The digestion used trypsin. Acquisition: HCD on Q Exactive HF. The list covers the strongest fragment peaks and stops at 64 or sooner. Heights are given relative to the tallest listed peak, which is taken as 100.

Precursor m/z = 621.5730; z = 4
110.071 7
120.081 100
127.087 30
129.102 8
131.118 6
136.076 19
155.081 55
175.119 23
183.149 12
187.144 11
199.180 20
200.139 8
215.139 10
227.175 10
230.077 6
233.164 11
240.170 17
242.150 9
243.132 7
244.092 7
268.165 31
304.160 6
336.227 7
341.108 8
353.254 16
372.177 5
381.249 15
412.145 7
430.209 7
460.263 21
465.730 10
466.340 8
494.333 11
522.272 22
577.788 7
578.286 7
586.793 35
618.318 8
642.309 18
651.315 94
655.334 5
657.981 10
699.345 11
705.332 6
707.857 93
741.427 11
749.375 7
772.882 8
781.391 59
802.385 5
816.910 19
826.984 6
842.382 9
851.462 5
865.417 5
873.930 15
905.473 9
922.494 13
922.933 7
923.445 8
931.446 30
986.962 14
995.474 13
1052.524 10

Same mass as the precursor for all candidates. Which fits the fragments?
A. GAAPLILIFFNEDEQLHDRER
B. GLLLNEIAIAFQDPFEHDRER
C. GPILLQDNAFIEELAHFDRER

Choice C, GPILLQDNAFIEELAHFDRER.

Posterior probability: 99%
Marked peaks: 110.071 Imm-H; 120.081 Imm-F; 127.087 a2; 155.081 b2; 175.119 y1; 199.180 IL-CO internal; 215.139 IE-CO internal; 227.175 IL internal; 230.077 DN internal; 240.170 a3; 242.150 LQ internal; 243.132 IE internal; 244.092 QD internal; 268.165 b3; 304.160 y2; 353.254 a4; 372.177 IEE internal; 381.249 b4; 430.209 y6 2+; 460.263 y3; 465.730 y7 2+; 466.340 a5; 494.333 b5; 522.272 y8 2+; 577.788 y9-H2O 2+; 578.286 y9-NH3 2+; 586.793 y9 2+; 642.309 y10-H2O 2+; 651.315 y10 2+; 699.345 y11-NH3 2+; 705.332 y5-NH3; 707.857 y11 2+; 772.882 y12-NH3 2+; 781.391 y12 2+; 816.910 y13 2+; 842.382 y6-NH3; 851.462 b8; 865.417 y14-NH3 2+; 873.930 y14 2+; 905.473 b9-NH3; 922.494 b9; 922.933 y15-NH3 2+; 931.446 y15 2+; 986.962 y16-NH3 2+; 995.474 y16 2+